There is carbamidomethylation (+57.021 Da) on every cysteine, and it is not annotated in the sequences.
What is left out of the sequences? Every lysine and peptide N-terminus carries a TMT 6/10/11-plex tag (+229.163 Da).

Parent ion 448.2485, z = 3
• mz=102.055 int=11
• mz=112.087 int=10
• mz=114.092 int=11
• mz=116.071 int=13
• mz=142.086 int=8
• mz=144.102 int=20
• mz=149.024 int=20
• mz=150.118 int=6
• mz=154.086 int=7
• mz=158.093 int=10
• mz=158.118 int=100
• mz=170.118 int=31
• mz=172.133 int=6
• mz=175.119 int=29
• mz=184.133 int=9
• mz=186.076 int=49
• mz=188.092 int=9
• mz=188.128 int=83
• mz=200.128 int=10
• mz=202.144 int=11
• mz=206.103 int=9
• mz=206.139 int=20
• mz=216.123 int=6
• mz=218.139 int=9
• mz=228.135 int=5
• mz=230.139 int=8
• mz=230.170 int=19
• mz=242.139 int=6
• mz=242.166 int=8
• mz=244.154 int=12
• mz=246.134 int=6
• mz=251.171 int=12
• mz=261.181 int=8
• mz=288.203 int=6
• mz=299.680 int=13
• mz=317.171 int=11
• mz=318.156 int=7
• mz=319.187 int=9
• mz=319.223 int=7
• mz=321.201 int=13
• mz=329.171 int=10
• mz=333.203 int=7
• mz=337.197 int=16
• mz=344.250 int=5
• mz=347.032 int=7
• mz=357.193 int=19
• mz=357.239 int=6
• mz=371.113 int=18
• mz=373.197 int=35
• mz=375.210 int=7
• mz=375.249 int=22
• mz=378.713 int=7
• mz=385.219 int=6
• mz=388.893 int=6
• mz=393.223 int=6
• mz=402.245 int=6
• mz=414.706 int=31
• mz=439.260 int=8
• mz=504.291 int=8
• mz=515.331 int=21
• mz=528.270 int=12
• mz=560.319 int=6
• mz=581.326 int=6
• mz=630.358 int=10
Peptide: PRDDDLNLR (confidence 0.99)
Modified residues: only the fixed ones; Chemical formula: C53[13C]4H96N17[15N]O19; Monoisotopic mass: 1341.7204 Da; Bonds covered: 7 of 8; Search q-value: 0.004; Protein: Collagen alpha-2(VI) chain (Col6a2, Q02788); Residues: 752-760; Species: Mus musculus; Precursor neutral mass: 1341.724 Da; Termini: one end was not made by the enzyme; Residues whose order the peaks leave open: P1-R2
Peak identities:
• mz=102.055 int=11 (n/a)
• mz=112.087 int=10 (immonium R-17)
• mz=114.092 int=11 (n/a)
• mz=116.071 int=13 (n/a)
• mz=142.086 int=8 (n/a)
• mz=144.102 int=20 (n/a)
• mz=149.024 int=20 (n/a)
• mz=150.118 int=6 (n/a)
• mz=154.086 int=7 (n/a)
• mz=158.093 int=10 (y1-17)
• mz=158.118 int=100 (n/a)
• mz=170.118 int=31 (n/a)
• mz=172.133 int=6 (n/a)
• mz=175.119 int=29 (y1)
• mz=184.133 int=9 (n/a)
• mz=186.076 int=49 (n/a)
• mz=188.092 int=9 (n/a)
• mz=188.128 int=83 (n/a)
• mz=200.128 int=10 (n/a)
• mz=202.144 int=11 (n/a)
• mz=206.103 int=9 (n/a)
• mz=206.139 int=20 (n/a)
• mz=216.123 int=6 (n/a)
• mz=218.139 int=9 (n/a)
• mz=228.135 int=5 (n/a)
• mz=230.139 int=8 (n/a)
• mz=230.170 int=19 (whole tag)
• mz=242.139 int=6 (n/a)
• mz=242.166 int=8 (b2(2+))
• mz=244.154 int=12 (n/a)
• mz=246.134 int=6 (n/a)
• mz=251.171 int=12 (n/a)
• mz=261.181 int=8 (n/a)
• mz=288.203 int=6 (y2)
• mz=299.680 int=13 (b3(2+))
• mz=317.171 int=11 (n/a)
• mz=318.156 int=7 (n/a)
• mz=319.187 int=9 (n/a)
• mz=319.223 int=7 (n/a)
• mz=321.201 int=13 (n/a)
• mz=329.171 int=10 (n/a)
• mz=333.203 int=7 (n/a)
• mz=337.197 int=16 (n/a)
• mz=344.250 int=5 (n/a)
• mz=347.032 int=7 (n/a)
• mz=357.193 int=19 (b4(2+))
• mz=357.239 int=6 (n/a)
• mz=371.113 int=18 (n/a)
• mz=373.197 int=35 (y6(2+))
• mz=375.210 int=7 (n/a)
• mz=375.249 int=22 (n/a)
• mz=378.713 int=7 (n/a)
• mz=385.219 int=6 (y3-17)
• mz=388.893 int=6 (n/a)
• mz=393.223 int=6 (n/a)
• mz=402.245 int=6 (y3)
• mz=414.706 int=31 (b5(2+))
• mz=439.260 int=8 (n/a)
• mz=504.291 int=8 (n/a)
• mz=515.331 int=21 (y4)
• mz=528.270 int=12 (b7(2+))
• mz=560.319 int=6 (n/a)
• mz=581.326 int=6 (b3-17)
• mz=630.358 int=10 (y5)

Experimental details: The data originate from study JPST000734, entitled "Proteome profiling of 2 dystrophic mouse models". This sample is of Mus musculus origin. Recorded for this sample: strain: C57BL/6 background; material: tibialis anterior muscle; health: mixed: healthy and Duchenne muscular dystrophy models; time: 16 weeks of age; multiplexed genotypes: wild type, mdx, mdx52 (3 mice each); fraction: IEF fraction 38. Proteins were proteolysed with trypsin. Instrument used: Q Exactive. Fragmentation used: HCD.